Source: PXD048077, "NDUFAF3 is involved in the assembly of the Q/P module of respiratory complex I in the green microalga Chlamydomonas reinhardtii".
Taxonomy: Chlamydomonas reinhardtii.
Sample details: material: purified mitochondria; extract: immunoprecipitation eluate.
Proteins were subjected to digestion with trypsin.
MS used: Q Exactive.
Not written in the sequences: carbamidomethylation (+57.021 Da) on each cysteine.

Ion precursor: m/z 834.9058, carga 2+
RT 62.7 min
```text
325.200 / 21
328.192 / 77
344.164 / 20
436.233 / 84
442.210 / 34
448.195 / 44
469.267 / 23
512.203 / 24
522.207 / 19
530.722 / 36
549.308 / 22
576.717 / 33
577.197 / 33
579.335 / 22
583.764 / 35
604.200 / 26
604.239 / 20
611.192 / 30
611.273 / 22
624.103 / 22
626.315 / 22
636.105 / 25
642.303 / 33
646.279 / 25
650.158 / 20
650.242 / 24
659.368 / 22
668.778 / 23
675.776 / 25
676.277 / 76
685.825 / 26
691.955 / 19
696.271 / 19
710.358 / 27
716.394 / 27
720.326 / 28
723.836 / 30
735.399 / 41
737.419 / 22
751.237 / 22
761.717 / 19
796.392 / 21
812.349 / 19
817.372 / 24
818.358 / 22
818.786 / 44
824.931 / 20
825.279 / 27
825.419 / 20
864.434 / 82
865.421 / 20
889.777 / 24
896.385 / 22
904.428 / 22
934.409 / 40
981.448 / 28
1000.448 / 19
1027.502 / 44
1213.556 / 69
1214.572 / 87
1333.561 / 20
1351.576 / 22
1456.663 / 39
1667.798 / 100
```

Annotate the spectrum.
436.233	y3 +NFR
549.308	y4 +I
735.399	y5 +W
864.434	y6 +E
1027.502	y7 +Y
1213.556	y9 +GE
1456.663	y11 +DQ
328.192	b3 +LVD
642.303	b6 +QGE
934.409	b8 +YE
720.326	y11-NH3^2

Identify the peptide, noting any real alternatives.
1) LVDQGEYEWINFR | 0.99

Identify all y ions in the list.
y3, y4, y5, y6, y7, y9 and y11.